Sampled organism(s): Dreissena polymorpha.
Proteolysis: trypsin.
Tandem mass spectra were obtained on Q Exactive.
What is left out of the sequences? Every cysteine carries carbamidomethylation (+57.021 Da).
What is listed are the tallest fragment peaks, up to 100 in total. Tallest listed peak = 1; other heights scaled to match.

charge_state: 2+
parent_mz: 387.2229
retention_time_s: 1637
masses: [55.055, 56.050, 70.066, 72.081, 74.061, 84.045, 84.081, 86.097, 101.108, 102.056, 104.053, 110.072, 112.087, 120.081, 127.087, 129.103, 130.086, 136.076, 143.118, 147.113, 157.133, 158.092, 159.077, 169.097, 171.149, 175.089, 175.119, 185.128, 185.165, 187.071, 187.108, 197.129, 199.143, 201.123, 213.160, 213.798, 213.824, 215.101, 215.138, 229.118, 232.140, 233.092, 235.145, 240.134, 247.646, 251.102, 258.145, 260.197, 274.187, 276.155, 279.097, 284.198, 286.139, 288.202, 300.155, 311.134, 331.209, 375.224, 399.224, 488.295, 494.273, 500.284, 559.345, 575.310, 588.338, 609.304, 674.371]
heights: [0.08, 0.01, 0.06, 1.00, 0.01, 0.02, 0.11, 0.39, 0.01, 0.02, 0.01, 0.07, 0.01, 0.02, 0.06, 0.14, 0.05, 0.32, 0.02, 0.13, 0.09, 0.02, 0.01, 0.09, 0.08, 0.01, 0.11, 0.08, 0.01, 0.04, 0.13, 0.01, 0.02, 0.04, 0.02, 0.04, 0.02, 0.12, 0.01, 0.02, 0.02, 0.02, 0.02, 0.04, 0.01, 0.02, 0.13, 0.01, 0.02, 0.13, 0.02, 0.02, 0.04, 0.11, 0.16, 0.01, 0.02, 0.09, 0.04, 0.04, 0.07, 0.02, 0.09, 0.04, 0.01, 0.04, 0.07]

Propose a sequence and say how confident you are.
VDALVEK, probability 99%

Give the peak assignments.
immonium V 72.081
immonium E-H2O 84.045
immonium K-NH3 84.081
immonium L/I 86.097
immonium K 101.108
immonium E 102.056
y1-H2O+ 129.103
y1-NH3+ 130.086
y1+ 147.113
int(AL-CO) 157.133
int(DA-CO) 159.077
int(AL) 185.128
int(LV-CO) 185.165
int(DA) 187.071
a2+ 187.108
int(VE-CO) 201.123
int(LV) 213.160
b2+ 215.101
int(VE) 229.118
a3+ 258.145
y2+ 276.155
int(ALV) 284.198
b3+ 286.139
int(DAL) 300.155
y3+ 375.224
b4+ 399.224
y5+ 559.345
y6+ 674.371

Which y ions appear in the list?
y1, y2, y3, y5 and y6.

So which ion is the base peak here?
mz=72.081; ion=immonium V; description=the immonium ion of valine

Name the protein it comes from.
Ig-like domain-containing protein (DPMN_112583, A0A9D4QQ08), residues 1335 to 1341; number of other genes with the same peptide: 2.